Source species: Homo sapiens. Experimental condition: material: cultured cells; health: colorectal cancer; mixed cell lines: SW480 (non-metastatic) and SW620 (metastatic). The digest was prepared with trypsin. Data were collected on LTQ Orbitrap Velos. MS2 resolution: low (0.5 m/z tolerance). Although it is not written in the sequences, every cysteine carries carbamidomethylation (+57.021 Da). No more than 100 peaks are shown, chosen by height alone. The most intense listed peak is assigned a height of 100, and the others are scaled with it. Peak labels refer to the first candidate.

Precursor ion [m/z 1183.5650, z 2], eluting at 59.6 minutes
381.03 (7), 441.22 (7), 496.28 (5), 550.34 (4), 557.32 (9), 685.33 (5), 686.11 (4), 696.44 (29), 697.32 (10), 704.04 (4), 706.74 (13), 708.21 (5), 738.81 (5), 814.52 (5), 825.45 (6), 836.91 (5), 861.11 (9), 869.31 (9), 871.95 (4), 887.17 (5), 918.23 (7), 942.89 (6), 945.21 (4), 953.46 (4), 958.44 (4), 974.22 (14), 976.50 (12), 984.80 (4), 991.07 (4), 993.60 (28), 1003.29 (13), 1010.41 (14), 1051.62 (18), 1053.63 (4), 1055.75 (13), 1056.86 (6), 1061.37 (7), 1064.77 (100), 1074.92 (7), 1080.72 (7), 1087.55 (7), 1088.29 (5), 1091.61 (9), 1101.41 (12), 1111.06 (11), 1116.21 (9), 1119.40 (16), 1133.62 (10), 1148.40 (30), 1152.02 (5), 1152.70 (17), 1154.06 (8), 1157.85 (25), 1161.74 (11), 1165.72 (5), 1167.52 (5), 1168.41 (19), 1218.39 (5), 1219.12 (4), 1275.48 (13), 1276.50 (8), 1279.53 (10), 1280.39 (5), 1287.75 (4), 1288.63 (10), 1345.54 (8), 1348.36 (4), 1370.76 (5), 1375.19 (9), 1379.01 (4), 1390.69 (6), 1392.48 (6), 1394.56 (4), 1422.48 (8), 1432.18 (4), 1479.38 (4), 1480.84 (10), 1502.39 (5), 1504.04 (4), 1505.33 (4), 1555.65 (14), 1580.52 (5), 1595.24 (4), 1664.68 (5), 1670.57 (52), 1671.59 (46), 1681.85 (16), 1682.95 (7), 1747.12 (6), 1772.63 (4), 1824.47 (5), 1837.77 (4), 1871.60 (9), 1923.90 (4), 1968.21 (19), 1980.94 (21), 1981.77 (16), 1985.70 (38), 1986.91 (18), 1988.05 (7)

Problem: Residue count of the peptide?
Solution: 22 amino acid residues.

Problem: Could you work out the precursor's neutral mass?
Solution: That works out to 2365.115 Da: (m/z − 1.00728) × 2.

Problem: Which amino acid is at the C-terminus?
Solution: K = lysine.

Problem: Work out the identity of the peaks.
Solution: 381.03 = y3 +YAK | 496.28 = y4 +D | 696.44 = y6 +SL | 974.22 = y8 +YD | 1087.55 = y9 +I | 1218.39 = y10 +M | 1275.48 = y11 +G | 1422.48 = y12 +F | 1580.52 = y14 +TG | 1681.85 = y15 +T | 1923.90 = y18 +GGK | 1980.94 = y19 +G | 991.07 = y19++ | 1064.77 = y20++ +F | 557.32 = b6 | 685.33 = b7 +K | 887.17 = b9 +TT | 1091.61 = b11 +GF | 1148.40 = b12 +G | 1279.53 = b13 +M | 1392.48 = b14 +I | 1555.65 = b15 +Y | 1670.57 = b16 +D | 1985.70 = b19 +SLD | 993.60 = b19++ | 1664.68 = y15-NH3 | 869.31 = b9-H2O | 697.32 = y6 isotope | 1276.50 = y11 isotope | 1280.39 = b13 isotope | 1671.59 = b16 isotope | 1682.95 = y15 isotope | 1981.77 = y19 isotope

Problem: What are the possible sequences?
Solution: THFGGGKTTGFGMIYDSLDYAK [secure]

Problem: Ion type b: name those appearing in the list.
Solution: b6, b7, b9, b11, b12, b13, b14, b15, b16 and b19.

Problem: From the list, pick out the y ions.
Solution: y3, y4, y6, y8, y9, y10, y11, y12, y14, y15, y18, y19 and y20.

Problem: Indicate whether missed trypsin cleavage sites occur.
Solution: No cut occurred after K7, so the count is 1.

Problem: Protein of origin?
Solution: Small ribosomal subunit protein eS24 (RPS24, P62847), residues 62 to 83.